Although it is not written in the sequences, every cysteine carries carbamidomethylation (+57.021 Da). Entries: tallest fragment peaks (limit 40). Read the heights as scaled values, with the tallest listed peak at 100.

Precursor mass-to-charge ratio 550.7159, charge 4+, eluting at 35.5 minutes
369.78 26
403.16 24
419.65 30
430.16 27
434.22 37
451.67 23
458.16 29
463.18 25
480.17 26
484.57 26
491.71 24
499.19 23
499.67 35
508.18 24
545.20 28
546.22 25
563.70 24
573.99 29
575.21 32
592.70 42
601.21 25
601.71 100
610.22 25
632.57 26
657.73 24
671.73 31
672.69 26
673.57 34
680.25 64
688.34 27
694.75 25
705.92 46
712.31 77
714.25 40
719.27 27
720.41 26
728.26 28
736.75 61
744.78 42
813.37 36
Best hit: QYANDNGVDGEWTYDDATK with a calcium ion in place of two protons (+37.947 Da); the site is not settled
Conf.: 40%
Also possible: none found
Observed mass: 2198.834 Da
Peak annotations: y4 434.22; y6 712.31; y7 813.37; y12^2 719.27; y8-NH3^2 491.71; b5-NH3 575.21; precursor-H2O^4 546.22

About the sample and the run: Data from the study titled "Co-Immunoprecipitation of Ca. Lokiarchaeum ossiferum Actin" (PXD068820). In terms of species, the sample is from Candidatus Lokiarchaeum ossiferum. Conditions of this sample: material: formaldehyde-crosslinked cell lysate; treatment: anti-Lokiactin antibody pull-down; extract: immunoprecipitation, on-bead digest. The protein sample was treated with trypsin for digestion. Source instrument: timsTOF HT.